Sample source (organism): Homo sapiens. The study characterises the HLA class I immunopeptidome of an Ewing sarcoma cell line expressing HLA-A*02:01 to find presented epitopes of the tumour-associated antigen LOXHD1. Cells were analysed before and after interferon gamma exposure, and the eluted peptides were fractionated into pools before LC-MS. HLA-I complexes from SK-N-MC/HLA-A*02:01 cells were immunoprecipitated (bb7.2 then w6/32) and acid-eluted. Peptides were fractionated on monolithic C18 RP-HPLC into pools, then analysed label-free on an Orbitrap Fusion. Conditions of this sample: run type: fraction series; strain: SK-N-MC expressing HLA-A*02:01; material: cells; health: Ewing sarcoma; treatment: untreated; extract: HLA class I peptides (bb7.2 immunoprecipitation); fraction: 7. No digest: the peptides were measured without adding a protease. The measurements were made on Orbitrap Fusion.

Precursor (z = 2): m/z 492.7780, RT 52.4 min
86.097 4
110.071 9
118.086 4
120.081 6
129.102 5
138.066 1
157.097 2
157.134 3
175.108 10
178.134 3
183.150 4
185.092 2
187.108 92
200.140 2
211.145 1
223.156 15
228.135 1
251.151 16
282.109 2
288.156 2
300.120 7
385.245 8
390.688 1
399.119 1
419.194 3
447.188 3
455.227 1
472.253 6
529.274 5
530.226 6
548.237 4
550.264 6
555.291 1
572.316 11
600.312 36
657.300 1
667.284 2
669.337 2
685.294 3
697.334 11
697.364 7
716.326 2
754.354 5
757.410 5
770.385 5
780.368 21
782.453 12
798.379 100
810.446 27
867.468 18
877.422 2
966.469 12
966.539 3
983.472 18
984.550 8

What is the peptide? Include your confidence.
1. RSLDGAPIGV	99%

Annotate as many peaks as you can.
86.10 = L/I immonium, 118.09 = y1, 157.10 = y2-H2O, 175.11 = y2, 385.25 = y4, 455.23 = b4-NH3, 472.25 = b4, 529.27 = b5, 572.32 = a6, 600.31 = b6, 697.36 = b7, 782.45 = a8, 810.45 = b8, 867.47 = b9, 984.55 = parent